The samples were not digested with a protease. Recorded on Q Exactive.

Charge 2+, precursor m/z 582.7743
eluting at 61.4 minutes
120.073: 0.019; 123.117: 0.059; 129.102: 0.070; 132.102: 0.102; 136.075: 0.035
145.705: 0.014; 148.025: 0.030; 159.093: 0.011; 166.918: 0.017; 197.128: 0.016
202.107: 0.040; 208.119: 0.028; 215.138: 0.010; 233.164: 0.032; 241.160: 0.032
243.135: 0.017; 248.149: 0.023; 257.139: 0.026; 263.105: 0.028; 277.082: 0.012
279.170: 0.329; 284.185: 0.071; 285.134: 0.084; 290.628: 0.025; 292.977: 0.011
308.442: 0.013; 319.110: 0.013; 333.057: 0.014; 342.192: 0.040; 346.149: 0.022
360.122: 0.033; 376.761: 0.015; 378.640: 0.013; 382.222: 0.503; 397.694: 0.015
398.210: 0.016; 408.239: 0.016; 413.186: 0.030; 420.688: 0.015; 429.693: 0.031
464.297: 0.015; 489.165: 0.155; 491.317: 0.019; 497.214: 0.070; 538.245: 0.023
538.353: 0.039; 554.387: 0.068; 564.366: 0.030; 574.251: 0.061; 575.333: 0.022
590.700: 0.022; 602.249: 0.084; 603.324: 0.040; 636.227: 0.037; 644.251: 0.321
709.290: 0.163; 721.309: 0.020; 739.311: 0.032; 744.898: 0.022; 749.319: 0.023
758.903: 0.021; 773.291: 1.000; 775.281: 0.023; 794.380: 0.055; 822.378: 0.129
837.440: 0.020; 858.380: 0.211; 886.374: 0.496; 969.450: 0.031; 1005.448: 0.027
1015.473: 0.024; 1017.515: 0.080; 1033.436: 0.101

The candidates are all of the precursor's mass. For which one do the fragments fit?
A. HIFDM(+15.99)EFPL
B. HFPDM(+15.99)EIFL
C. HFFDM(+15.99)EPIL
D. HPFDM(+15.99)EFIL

Select B (HFPDM(+15.99)EIFL). Totals of matched b and y ions: 2 for A, 8 for B, 3 for C and 5 for D.

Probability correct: 0.99
Marked peaks: 773.29 is b6; 886.37 is b7; 279.17 is y2; 644.25 is b5; 858.38 is a7; 709.29 is b6-64; 489.17 is int(PDM(+15.99)E); 822.38 is b7-64; 132.10 is y1; 1033.44 is b8; 285.13 is b2; 602.25 is int(PDM(+15.99)EI); 497.21 is b4; 360.12 is int(PDM(+15.99)); 969.45 is b8-64; 1005.45 is a8; 257.14 is a2; 749.32 is int(PDM(+15.99)EIF); 243.14 is int(EI); 277.08 is int(M(+15.99)E); 215.14 is int(EI-28)